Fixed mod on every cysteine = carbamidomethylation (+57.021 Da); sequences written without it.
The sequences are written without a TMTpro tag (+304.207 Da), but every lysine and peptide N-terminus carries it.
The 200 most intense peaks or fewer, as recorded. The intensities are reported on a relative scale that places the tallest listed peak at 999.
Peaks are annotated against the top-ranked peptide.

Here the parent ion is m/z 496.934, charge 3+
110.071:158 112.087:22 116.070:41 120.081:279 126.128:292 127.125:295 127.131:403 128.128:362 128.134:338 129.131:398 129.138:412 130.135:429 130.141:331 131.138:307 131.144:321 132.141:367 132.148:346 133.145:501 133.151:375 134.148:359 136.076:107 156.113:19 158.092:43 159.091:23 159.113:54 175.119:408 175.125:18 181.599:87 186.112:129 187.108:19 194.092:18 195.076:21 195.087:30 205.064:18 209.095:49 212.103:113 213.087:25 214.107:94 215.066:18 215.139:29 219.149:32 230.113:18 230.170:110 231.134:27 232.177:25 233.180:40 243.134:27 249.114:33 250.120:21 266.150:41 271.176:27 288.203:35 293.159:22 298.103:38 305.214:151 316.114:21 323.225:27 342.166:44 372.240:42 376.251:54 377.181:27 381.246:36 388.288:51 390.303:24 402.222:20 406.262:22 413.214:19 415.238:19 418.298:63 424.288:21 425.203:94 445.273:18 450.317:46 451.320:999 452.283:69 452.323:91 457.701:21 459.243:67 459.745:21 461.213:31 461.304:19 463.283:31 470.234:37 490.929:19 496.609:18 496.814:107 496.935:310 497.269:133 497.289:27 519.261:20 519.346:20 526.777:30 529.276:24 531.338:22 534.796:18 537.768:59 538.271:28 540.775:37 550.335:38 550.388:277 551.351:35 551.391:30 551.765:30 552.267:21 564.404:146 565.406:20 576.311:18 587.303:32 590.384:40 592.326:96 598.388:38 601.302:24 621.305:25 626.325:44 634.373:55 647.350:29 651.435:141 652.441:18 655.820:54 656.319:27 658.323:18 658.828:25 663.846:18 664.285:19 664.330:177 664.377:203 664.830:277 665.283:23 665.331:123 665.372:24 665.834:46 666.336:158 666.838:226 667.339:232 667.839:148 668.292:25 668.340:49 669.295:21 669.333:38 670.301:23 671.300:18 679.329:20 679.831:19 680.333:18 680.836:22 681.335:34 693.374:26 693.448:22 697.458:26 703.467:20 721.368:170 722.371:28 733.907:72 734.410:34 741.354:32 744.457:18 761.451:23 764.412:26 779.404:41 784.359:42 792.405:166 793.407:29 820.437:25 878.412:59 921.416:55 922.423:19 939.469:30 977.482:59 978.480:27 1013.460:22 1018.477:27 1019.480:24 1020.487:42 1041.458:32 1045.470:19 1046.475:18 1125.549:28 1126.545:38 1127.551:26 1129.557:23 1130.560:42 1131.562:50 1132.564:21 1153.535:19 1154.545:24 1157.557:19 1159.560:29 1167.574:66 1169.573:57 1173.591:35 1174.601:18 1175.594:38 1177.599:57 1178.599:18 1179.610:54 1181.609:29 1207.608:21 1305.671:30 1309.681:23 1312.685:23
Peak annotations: 175.119 y1 +R, 288.203 y2 +I, 550.335 y4 +YV, 664.377 y5 +N, 519.261 y8++ +VHD[+21.9819], 452.283 b1 +F, 551.351 b2 +V, 413.214 b4++ +HD[+21.9819], 939.469 b5 +N, 470.234 b5++, 551.765 b6++ +Y, 601.302 b7++ +V, 158.092 y1-NH3, 271.176 y2-NH3, 647.350 y5-NH3, 784.359 y6-NH3, 921.416 y7-NH3, 461.213 y7-NH3++, 1020.487 y8-NH3, 424.288 a1, 490.929 parent-H2O+++, 496.935 parent+++, 377.181 int NYV, 110.071 immonium H, 112.087 immonium R-NH3, 120.081 immonium F, 136.076 immonium Y, 305.214 cleaved tag, 126.128 reporter, 127.125 reporter, 127.131 reporter, 128.128 reporter, 128.134 reporter, 129.131 reporter, 129.138 reporter, 130.135 reporter, 130.141 reporter, 131.138 reporter, 131.144 reporter, 132.141 reporter, 132.148 reporter, 133.145 reporter, 133.151 reporter, 134.148 reporter, 497.269 parent+++ iso1, 552.267 b6++ iso1, 922.423 y7-NH3 iso1
Candidate sequences:
1) FVHDNYVIR + a sodium ion in place of a proton (+21.982 Da) (site open) (90%)
Protein's organism: Mus musculus

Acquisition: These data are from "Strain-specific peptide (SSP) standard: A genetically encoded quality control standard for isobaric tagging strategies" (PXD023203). The material is from Mus musculus. The sample: material: liver; mixed channels: liver from 8 mouse strains (129S1/SvImJ, A/J, C57BL/6J, CAST/EiJ, NOD/ShiLtJ, NZO/HlLtJ, PWK/PhJ, WSB/EiJ). Protein cleavage by trypsin. Instrument: Orbitrap Eclipse (fragmentation by HCD).